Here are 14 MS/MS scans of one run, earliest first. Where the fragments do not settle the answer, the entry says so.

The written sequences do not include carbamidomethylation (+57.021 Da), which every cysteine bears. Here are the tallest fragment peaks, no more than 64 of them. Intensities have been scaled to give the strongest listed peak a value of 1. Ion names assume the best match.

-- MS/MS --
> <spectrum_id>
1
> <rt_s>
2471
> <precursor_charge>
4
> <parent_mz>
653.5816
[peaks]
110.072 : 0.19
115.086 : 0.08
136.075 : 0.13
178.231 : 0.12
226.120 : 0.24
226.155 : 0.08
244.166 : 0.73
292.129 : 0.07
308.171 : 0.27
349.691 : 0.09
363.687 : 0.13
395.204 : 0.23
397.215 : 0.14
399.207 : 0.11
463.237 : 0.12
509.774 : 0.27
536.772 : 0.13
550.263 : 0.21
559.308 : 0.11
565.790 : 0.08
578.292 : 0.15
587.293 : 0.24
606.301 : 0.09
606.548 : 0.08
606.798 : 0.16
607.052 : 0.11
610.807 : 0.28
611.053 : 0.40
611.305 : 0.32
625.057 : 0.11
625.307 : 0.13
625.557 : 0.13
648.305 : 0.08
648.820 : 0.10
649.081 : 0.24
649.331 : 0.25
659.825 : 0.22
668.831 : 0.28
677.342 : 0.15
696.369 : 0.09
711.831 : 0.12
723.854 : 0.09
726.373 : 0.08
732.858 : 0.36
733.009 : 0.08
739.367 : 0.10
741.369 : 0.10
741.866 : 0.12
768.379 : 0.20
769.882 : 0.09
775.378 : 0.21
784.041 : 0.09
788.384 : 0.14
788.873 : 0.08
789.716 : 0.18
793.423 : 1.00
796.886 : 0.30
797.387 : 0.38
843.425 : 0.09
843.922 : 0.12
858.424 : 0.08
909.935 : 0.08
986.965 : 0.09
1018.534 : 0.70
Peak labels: y(2) (244.166); y(5) (559.308); y(6) (696.369); y(7) (793.423); y(7)²⁺ (397.215); y(9) (1018.534); y(9)²⁺ (509.774); y(13)²⁺ (769.882); y(14)²⁺ (843.425); y(19)³⁺ (739.367); y(20)³⁺ (768.379); y(22)⁴⁺ (625.057); b(3) (308.171); b(4) (395.204); b(7) (726.373); b(7)²⁺ (363.687); b(8)²⁺ (399.207); b(9)²⁺ (463.237); b(10)²⁺ (536.772); b(11)²⁺ (587.293); b(12)²⁺ (668.831); b(13)²⁺ (732.858); b(14)²⁺ (796.886); b(21)³⁺ (789.716); y(2)-H2O (226.155); b(11)-H2O²⁺ (578.292); b(12)-H2O²⁺ (659.825); b(13)-H2O²⁺ (723.854); prec-H2O⁴⁺ (648.820); int(QP) (226.120); int(YQ) (292.129); int(PHSVE) (550.263); immonium H (110.072); immonium Y (136.075); y(22)⁴⁺ M+1 (625.307); y(22)⁴⁺ M+2 (625.557); b(14)²⁺ M+1 (797.387); y(14)²⁺ M+1 (843.922)
Assignment: LGHSPPHAQFTYQQPQPHSVEPK at M+1 - 99%
Calculated mass: 2609.2775 Da; Precursor neutral mass: 2610.297 Da (M+1 peak)

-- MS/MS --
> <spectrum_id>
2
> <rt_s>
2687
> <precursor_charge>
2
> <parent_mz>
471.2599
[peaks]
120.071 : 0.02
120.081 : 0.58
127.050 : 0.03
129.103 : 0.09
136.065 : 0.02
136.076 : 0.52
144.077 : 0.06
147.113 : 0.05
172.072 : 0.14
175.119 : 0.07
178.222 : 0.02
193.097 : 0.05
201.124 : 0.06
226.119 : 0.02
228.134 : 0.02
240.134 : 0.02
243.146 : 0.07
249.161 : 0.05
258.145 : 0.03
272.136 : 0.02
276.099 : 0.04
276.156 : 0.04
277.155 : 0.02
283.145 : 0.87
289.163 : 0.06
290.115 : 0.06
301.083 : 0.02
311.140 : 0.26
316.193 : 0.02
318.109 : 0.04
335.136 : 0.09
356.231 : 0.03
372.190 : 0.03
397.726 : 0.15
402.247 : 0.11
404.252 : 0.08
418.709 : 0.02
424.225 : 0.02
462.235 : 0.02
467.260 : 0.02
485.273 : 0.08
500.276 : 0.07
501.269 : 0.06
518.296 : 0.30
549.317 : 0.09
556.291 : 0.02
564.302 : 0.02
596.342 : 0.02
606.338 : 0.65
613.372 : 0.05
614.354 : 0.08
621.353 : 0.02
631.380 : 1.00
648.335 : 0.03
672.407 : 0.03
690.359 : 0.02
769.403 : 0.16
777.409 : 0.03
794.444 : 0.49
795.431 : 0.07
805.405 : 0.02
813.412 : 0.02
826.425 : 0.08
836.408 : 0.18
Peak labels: y(1) (147.113); y(2) (276.156); y(3) (404.252); y(4) (518.296); y(5) (631.380); y(5)²⁺ (316.193); y(6) (794.444); y(6)²⁺ (397.726); b(2) (311.140); b(3) (424.225); y(1)-H2O (129.103); y(2)-H2O (258.145); y(4)-NH3 (501.269); y(5)-H2O (613.372); y(5)-NH3 (614.354); a(2) (283.145); int(IN) (228.134); int(NK) (243.146); int(YI-CO) (249.161); int(YI) (277.155); int(INK) (356.231); int(NKE) (372.190); int(INKE) (485.273); immonium F (120.081); immonium Y (136.076)
Assignment: FYINKEK - 99%
Calculated mass: 940.5018 Da; Precursor neutral mass: 940.505 Da

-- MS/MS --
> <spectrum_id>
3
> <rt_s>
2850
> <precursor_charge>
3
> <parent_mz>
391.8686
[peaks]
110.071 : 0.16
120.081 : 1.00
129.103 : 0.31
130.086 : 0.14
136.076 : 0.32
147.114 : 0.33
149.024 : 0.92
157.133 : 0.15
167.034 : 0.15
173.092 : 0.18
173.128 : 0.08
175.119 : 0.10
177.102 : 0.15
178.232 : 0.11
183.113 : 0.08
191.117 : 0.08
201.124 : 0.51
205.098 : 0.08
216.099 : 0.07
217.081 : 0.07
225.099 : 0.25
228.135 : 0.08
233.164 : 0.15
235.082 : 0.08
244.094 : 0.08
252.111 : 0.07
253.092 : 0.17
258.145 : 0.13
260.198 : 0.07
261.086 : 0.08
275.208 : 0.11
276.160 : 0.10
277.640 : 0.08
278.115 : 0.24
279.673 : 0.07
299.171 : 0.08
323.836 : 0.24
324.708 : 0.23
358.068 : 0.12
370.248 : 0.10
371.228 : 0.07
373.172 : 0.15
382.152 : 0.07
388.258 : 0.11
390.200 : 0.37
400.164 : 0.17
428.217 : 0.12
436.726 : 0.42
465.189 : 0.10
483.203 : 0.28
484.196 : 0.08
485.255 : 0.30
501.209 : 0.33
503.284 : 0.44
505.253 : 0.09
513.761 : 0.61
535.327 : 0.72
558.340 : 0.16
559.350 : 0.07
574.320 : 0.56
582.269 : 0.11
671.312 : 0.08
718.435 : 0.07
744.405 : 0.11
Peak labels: y(1) (147.114); y(2) (276.160); y(3) (390.200); y(4) (503.284); y(5) (574.320); b(2) (253.092); b(3) (400.164); b(4) (501.209); b(6) (671.312); y(1)-H2O (129.103); y(1)-NH3 (130.086); y(2)-H2O (258.145); y(3)-NH3 (373.172); b(2)-H2O (235.082); b(3)-H2O (382.152); b(4)-H2O (483.203); b(5)-H2O (582.269); a(2) (225.099); int(ALN) (299.171); int(ALNE) (428.217); int(HFTV) (485.255); immonium H (110.071); immonium F (120.081)
Assignment: N(+0.98)HFTVALNEK - 98%
Calculated mass: 1172.5826 Da; Precursor neutral mass: 1172.584 Da

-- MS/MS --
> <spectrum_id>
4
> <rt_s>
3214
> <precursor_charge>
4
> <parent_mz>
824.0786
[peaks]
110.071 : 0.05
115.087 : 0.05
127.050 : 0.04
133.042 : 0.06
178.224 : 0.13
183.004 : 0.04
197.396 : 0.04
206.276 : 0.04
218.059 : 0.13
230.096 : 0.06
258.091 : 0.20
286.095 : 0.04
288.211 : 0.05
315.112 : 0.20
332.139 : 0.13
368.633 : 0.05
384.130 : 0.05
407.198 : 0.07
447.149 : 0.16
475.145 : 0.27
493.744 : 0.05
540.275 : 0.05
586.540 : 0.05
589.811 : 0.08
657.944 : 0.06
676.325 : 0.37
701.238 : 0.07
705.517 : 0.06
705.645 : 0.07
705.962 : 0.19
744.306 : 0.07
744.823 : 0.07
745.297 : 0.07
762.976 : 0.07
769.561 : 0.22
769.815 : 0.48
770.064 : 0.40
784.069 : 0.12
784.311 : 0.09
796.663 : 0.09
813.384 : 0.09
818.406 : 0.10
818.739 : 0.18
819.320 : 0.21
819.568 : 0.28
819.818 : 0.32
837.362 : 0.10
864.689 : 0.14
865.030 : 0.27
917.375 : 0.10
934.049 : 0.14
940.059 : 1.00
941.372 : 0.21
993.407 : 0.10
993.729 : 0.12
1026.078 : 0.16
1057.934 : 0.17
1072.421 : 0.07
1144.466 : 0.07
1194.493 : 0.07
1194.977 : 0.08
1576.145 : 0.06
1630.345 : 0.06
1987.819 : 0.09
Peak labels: y(5) (676.325); y(6) (813.384); y(6)²⁺ (407.198); y(14)²⁺ (837.362); y(15)²⁺ (917.375); y(18)²⁺ (1057.934); y(20)³⁺ (762.976); y(21)²⁺ (1194.493); y(21)³⁺ (796.663); y(23)³⁺ (864.689); y(25)³⁺ (940.059); y(26)³⁺ (993.407); y(26)⁴⁺ (745.297); y(27)⁴⁺ (769.561); b(2) (218.059); b(3) (315.112); b(4) (475.145); b(6) (701.238); a(1) (133.042); a(4) (447.149); prec-H2O⁴⁺ (819.320); prec-NH3⁴⁺ (819.568); int(PC-CO) (230.096); int(PC) (258.091); immonium H (110.071); y(27)⁴⁺ M+1 (769.815); y(27)⁴⁺ M+2 (770.064); prec-NH3⁴⁺ M+1 (819.818); y(23)³⁺ M+1 (865.030)
Assignment: CGPCPEGFTGN(+0.98)GSHCADVNECTAHPCFPR at M+1 - 90%
Calculated mass: 3291.2685 Da; Precursor neutral mass: 3292.285 Da (M+1 peak)

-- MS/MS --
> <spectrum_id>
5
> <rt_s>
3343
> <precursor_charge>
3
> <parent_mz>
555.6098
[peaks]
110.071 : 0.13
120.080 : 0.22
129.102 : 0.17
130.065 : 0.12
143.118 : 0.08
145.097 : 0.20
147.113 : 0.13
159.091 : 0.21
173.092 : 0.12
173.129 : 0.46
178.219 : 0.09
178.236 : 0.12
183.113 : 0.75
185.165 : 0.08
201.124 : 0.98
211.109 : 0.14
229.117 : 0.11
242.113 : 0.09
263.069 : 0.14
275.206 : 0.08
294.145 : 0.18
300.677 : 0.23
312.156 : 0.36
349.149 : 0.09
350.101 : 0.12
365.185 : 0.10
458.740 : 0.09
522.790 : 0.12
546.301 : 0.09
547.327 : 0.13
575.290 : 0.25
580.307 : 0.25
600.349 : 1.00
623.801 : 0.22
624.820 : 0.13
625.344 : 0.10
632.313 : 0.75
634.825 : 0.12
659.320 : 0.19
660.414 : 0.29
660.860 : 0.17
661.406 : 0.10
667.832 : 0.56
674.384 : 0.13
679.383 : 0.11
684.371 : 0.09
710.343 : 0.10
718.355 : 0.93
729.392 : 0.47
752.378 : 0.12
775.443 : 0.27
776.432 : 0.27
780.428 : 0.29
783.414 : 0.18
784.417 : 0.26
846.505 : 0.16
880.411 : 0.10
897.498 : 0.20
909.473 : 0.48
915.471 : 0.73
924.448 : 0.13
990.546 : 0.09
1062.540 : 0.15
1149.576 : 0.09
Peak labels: y(1) (147.113); y(5) (600.349); y(5)²⁺ (300.677); y(6) (729.392); y(7) (915.471); y(8) (1062.540); y(9) (1149.576); y(9)²⁺ (575.290); y(10)²⁺ (632.313); y(11)²⁺ (667.832); y(12)²⁺ (718.355); b(2) (229.117); y(1)-H2O (129.102); y(10)-NH3²⁺ (623.801); y(11)-NH3²⁺ (659.320); b(2)-H2O (211.109); b(3)-H2O (312.156); a(2) (201.124); int(TA-CO) (145.097); int(TA) (173.092); int(NSF) (349.149); immonium F (120.080); immonium W (159.091)
Assignment: EVTANSFWEPERAK at M+1 - 99%
Calculated mass: 1662.8002 Da; Precursor neutral mass: 1663.808 Da (M+1 peak)

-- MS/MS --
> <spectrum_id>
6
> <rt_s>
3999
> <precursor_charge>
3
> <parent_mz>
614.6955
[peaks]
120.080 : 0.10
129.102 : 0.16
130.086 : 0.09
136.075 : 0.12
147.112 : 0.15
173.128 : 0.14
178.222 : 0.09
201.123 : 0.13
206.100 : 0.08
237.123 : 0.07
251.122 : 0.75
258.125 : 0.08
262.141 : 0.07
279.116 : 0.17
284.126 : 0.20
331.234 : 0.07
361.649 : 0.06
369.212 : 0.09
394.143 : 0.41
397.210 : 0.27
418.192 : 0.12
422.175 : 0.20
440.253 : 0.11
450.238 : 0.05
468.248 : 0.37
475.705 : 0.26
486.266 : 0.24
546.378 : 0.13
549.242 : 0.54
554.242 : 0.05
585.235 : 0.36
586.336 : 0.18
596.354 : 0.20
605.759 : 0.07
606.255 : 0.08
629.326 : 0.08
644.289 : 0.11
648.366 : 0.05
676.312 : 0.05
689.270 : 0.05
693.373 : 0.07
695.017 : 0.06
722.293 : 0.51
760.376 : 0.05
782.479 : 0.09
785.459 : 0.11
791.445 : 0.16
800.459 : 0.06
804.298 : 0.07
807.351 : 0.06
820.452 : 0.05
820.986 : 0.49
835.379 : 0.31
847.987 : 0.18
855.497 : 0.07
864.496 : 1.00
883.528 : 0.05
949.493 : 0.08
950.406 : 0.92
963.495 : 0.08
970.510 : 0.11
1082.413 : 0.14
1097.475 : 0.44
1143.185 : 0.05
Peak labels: y(1) (147.112); y(9)²⁺ (546.378); y(13)²⁺ (785.459); y(14)²⁺ (820.986); y(15)²⁺ (864.496); b(2) (201.123); b(14)²⁺ (791.445); b(15)²⁺ (847.987); y(1)-H2O (129.102); y(1)-NH3 (130.086); y(15)-H2O²⁺ (855.497); a(2) (173.128); immonium F (120.080)
Assignment: ISASEFDRPLRPIVIK at M+1 - 90%
Calculated mass: 1840.0571 Da; Precursor neutral mass: 1841.065 Da (M+1 peak)

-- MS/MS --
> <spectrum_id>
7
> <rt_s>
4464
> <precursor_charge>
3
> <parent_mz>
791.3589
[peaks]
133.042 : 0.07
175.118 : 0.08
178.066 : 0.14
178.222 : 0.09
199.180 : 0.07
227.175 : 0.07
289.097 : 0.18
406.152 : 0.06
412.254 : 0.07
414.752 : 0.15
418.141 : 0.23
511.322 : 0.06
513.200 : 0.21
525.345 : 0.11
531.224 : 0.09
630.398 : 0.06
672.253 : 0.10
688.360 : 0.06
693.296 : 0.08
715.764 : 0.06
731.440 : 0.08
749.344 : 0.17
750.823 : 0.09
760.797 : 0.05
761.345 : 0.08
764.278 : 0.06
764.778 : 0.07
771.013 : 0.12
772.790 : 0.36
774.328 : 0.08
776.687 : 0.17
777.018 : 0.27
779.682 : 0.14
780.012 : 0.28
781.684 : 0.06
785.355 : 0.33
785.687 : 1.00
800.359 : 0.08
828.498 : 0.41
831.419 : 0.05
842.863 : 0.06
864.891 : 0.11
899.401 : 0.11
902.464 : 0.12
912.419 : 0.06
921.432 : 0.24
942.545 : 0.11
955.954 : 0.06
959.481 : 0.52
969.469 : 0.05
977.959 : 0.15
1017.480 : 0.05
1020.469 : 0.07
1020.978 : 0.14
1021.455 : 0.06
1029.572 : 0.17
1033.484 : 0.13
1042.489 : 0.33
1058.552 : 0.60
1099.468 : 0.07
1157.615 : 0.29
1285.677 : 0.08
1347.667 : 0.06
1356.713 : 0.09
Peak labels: y(1) (175.118); y(5) (630.398); y(6) (731.440); y(7) (828.498); y(7)²⁺ (414.752); y(8) (942.545); y(9) (1029.572); y(12) (1347.667); y(13)²⁺ (750.823); y(14)²⁺ (800.359); y(15)²⁺ (864.891); y(16)²⁺ (921.432); y(17)²⁺ (977.959); y(18)²⁺ (1042.489); b(2) (289.097); b(3) (418.141); b(4) (531.224); y(16)-H2O²⁺ (912.419); y(17)-NH3²⁺ (969.469); y(18)-H2O²⁺ (1033.484); a(1) (133.042); prec-H2O³⁺ (785.355); prec-NH3³⁺ (785.687); int(IL-CO) (199.180); int(IL) (227.175)
Assignment: CQEILEVDCSASNPTQTLLR + a calcium ion in place of two protons (+37.947 Da) (site open) - 90%
Precursor neutral mass: 2371.055 Da

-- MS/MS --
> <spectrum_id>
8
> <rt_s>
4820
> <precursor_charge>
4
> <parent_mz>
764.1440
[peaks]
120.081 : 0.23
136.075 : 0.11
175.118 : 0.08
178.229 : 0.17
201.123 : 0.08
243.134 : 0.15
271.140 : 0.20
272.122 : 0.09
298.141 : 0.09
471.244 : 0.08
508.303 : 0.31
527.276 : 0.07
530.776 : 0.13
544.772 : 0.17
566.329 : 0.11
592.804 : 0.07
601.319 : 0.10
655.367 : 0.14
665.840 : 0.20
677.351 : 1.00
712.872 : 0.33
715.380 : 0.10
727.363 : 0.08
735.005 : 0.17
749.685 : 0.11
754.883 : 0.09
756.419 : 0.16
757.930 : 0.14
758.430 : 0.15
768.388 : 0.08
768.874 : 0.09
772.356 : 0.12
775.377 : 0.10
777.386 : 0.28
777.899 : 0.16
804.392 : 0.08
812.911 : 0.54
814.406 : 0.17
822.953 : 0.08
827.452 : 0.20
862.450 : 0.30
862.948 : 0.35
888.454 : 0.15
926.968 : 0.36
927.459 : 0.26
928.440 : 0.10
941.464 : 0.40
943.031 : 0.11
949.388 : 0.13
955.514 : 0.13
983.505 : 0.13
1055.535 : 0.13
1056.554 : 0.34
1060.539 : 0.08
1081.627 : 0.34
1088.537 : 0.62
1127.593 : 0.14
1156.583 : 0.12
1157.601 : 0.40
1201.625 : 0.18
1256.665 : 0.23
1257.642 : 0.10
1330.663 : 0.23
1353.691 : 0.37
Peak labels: y(1) (175.118); y(4) (508.303); y(5) (655.367); y(6) (756.419); y(7) (827.452); y(8) (955.514); y(9) (1056.554); y(10) (1127.593); y(12) (1353.691); y(12)²⁺ (677.351); y(13)²⁺ (712.872); y(14)²⁺ (777.386); y(15)²⁺ (812.911); y(16)²⁺ (862.450); y(17)²⁺ (926.968); y(18)²⁺ (983.505); b(8) (941.464); b(8)²⁺ (471.244); b(9) (1088.537); b(9)²⁺ (544.772); b(10) (1201.625); b(10)²⁺ (601.319); b(11) (1330.663); b(11)²⁺ (665.840); b(12)²⁺ (715.380); y(14)-H2O²⁺ (768.388); y(14)-NH3²⁺ (768.874); y(15)-NH3²⁺ (804.392); b(10)-NH3²⁺ (592.804); a(9) (1060.539); int(LE) (243.134); int(EAP) (298.141); immonium F (120.081); y(16)²⁺ M+1 (862.948)
Assignment: LRLEGEDQFLEVAEAPEATQATFPVHR - 99%
Calculated mass: 3052.5254 Da; Precursor neutral mass: 3052.547 Da

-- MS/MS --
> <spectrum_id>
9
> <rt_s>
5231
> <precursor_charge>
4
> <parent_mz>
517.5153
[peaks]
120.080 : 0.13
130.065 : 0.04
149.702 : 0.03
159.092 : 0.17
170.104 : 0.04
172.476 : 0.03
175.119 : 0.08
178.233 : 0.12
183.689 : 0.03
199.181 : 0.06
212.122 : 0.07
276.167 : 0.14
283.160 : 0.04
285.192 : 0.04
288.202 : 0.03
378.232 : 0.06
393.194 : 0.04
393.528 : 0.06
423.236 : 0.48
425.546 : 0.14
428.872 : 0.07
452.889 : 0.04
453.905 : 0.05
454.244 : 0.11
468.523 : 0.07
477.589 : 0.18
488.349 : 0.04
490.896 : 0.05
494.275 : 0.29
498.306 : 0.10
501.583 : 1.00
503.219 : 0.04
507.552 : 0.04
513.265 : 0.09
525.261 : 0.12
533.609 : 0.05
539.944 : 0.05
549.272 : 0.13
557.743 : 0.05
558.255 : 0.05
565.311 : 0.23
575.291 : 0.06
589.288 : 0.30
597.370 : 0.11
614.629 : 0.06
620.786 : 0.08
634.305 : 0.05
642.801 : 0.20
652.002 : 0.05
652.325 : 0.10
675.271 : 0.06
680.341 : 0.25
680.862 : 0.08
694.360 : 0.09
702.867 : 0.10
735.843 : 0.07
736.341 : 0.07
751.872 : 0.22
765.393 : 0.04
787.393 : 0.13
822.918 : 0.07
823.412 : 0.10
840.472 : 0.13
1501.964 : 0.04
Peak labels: y(1) (175.119); y(2) (276.167); y(3) (423.236); y(3)²⁺ (212.122); y(4) (494.275); y(5) (565.311); y(5)²⁺ (283.160); y(6) (680.341); y(10)²⁺ (557.743); y(12)²⁺ (642.801); y(13)²⁺ (735.843); b(4) (498.306); b(5) (597.370); b(7) (840.472); b(10)²⁺ (589.288); b(12)²⁺ (694.360); b(13)²⁺ (751.872); b(14)²⁺ (787.393); b(15)²⁺ (822.918); a(2) (199.181); prec-NH3⁴⁺ (513.265); immonium F (120.080); immonium W (159.092); y(13)²⁺ M+1 (736.341); b(15)²⁺ M+1 (823.412)
Assignment: LIRDVWGIEGPIDAAFTR + a calcium ion in place of two protons (+37.947 Da) (site open) - 90%
Precursor neutral mass: 2066.032 Da

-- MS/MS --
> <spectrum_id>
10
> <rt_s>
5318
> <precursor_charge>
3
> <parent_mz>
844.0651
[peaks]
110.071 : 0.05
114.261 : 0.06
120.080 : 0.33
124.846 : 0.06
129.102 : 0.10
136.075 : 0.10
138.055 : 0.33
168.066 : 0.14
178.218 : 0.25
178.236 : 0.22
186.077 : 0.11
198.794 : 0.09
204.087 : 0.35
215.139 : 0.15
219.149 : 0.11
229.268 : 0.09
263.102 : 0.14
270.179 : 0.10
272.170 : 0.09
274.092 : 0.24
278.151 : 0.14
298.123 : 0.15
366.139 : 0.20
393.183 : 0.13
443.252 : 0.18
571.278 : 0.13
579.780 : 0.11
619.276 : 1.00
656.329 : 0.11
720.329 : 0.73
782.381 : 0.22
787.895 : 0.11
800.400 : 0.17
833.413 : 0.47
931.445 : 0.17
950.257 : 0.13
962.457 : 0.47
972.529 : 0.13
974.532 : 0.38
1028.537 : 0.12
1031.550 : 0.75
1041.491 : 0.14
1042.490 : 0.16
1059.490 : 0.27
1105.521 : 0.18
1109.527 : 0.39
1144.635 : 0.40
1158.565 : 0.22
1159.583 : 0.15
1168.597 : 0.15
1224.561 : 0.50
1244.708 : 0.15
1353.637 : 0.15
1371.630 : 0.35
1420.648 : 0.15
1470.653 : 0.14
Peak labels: y(2) (278.151); y(3) (393.183); y(5) (619.276); y(6) (720.329); y(7) (833.413); y(8) (962.457); y(9) (1109.527); y(10) (1224.561); y(11) (1371.630); y(12) (1470.653); b(6) (800.400); b(7) (931.445); b(8) (1059.490); b(9) (1158.565); b(9)²⁺ (579.780); b(11) (1420.648); y(1)-H2O (129.102); y(11)-H2O (1353.637); y(17)-NH3²⁺ (1042.490); b(2)-H2O (298.123); b(6)-H2O (782.381); b(8)-H2O (1041.491); b(9)-NH3²⁺ (571.278); int(LT) (215.139); int(FD) (263.102); immonium F (120.080)
Assignment: EWIKENMQVFDFELTPEDMK at M+1 - 99%
Calculated mass: 2528.1603 Da; Precursor neutral mass: 2529.173 Da (M+1 peak)

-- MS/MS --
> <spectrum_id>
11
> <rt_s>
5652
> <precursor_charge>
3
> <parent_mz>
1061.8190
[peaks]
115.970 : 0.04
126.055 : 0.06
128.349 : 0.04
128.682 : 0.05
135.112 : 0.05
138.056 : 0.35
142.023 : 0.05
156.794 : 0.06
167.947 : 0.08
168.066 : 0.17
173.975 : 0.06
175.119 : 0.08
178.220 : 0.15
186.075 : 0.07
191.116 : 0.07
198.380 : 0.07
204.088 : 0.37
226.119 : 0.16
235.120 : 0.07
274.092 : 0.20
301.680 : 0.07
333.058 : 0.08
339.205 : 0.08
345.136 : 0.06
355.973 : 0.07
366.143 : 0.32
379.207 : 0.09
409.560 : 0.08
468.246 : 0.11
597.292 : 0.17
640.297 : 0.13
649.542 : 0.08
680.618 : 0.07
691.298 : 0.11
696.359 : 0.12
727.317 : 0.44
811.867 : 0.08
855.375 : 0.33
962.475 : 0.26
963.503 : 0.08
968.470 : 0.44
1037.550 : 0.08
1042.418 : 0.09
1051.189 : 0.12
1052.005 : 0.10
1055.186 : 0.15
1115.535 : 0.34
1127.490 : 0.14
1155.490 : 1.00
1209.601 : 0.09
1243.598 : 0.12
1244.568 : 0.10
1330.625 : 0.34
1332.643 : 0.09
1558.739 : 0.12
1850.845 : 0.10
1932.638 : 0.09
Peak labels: y(1) (175.119); y(3) (379.207); y(5) (640.297); y(6) (727.317); y(7) (855.375); y(8) (968.470); y(9) (1115.535); y(10) (1243.598); y(11) (1330.625); y(13) (1558.739); b(8) (1042.418); b(9) (1155.490); b(13)²⁺ (811.867); b(15) (1850.845); a(9) (1127.490); int(PQ) (226.119); int(IPQ) (339.205); int(PQLE) (468.246); int(PQLEE) (597.292); int(PQLEEV) (696.359)
Assignment: YCGFREDNIPQLEEVSQFLQSCTGFR at M+3 - 50% / YCGFREDNIPQ(+0.98)LEEVSQFLQSCTGFR at M+2 - 40%
Deamidation and a 13C precursor both add about 1 Da.
Precursor neutral mass: 3182.435 Da (M+3 peak)

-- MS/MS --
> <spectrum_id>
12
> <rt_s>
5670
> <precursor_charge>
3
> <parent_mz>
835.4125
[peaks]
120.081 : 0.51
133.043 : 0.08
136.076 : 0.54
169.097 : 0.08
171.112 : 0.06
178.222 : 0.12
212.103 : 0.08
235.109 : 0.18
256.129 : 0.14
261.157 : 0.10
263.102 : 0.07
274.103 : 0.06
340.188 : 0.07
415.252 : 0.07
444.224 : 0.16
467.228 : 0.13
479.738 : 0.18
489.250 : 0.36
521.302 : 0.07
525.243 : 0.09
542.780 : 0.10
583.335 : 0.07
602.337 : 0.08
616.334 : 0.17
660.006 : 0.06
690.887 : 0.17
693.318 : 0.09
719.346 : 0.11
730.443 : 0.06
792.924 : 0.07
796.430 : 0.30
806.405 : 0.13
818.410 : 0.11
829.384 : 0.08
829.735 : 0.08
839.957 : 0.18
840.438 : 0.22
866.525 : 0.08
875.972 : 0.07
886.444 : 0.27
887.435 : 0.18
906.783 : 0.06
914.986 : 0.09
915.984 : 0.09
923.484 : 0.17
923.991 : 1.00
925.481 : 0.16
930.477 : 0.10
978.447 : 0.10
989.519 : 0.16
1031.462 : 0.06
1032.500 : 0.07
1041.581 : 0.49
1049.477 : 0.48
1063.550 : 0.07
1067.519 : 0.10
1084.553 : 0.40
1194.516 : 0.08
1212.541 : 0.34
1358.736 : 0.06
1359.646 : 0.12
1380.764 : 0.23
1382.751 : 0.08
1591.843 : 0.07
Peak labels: -
Assignment: unassigned
Precursor neutral mass: 2503.216 Da

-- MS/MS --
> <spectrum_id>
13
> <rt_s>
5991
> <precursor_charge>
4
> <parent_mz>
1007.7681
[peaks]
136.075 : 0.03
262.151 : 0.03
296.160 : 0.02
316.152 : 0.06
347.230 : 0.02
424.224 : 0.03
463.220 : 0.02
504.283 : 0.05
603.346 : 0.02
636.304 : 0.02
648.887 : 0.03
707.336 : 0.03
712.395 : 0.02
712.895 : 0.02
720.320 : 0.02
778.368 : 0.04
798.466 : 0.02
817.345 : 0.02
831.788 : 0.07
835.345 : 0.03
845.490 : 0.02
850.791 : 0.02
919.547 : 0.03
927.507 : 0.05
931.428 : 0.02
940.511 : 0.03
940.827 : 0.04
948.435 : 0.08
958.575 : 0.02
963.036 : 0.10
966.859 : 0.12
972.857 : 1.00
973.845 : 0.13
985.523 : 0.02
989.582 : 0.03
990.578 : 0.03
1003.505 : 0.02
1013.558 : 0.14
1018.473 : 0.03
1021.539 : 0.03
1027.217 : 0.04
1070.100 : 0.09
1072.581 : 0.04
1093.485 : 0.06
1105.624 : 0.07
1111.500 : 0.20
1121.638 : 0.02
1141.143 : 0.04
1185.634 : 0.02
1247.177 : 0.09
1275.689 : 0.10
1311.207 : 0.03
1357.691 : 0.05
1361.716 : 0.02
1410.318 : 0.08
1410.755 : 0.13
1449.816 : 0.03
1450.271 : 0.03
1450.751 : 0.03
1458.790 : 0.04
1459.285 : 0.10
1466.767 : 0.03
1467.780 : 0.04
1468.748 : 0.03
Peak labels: y(3) (347.230); y(13)²⁺ (648.887); y(15)²⁺ (798.466); y(17)²⁺ (927.507); y(18)²⁺ (963.036); y(19)²⁺ (1013.558); y(20)²⁺ (1070.100); y(21)²⁺ (1105.624); y(22)²⁺ (1141.143); y(24)²⁺ (1247.177); y(24)³⁺ (831.788); y(25)²⁺ (1275.689); y(25)³⁺ (850.791); y(26)²⁺ (1311.207); y(27)²⁺ (1361.716); y(28)³⁺ (940.511); y(29)²⁺ (1458.790); y(29)³⁺ (972.857); y(30)³⁺ (1027.217); b(3) (316.152); b(4) (463.220); b(6) (720.320); b(7) (835.345); b(8) (948.435); b(9) (1111.500); y(29)-NH3²⁺ (1450.271); b(7)-H2O (817.345); b(9)-H2O (1093.485); int(PPT) (296.160); int(PPTAG) (424.224); immonium Y (136.075); y(29)²⁺ M+1 (1459.285)
Assignment: SDLFQEDLYPPTAGPDAALTAEEWLGGRDAGPLLISLK at M+1 - 99%
Calculated mass: 4026.0262 Da; Precursor neutral mass: 4027.043 Da (M+1 peak)

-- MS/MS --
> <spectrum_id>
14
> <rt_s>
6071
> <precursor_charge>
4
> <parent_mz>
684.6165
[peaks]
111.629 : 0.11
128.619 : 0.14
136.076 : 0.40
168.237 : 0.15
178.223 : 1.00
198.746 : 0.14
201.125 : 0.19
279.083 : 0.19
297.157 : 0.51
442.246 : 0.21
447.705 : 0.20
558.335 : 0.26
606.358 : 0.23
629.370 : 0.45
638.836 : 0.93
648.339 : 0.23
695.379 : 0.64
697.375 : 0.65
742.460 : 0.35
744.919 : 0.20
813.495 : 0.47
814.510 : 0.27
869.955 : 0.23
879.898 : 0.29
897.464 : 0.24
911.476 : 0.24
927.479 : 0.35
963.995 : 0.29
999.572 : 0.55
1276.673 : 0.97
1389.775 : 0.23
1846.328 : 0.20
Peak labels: y(10) (1276.673); y(10)²⁺ (638.836); y(11) (1389.775); y(11)²⁺ (695.379); y(12)²⁺ (744.919); y(14)²⁺ (869.955); y(15)²⁺ (927.479); b(7) (697.375); immonium Y (136.076)
Assignment: AGCVPVIIADSYVLPFSEVLDWKR at M+1 - 90%
Calculated mass: 2733.4200 Da; Precursor neutral mass: 2734.437 Da (M+1 peak)

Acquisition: Digested with trypsin. Instrument used: Orbitrap Fusion Lumos. Fragmentation used: HCD.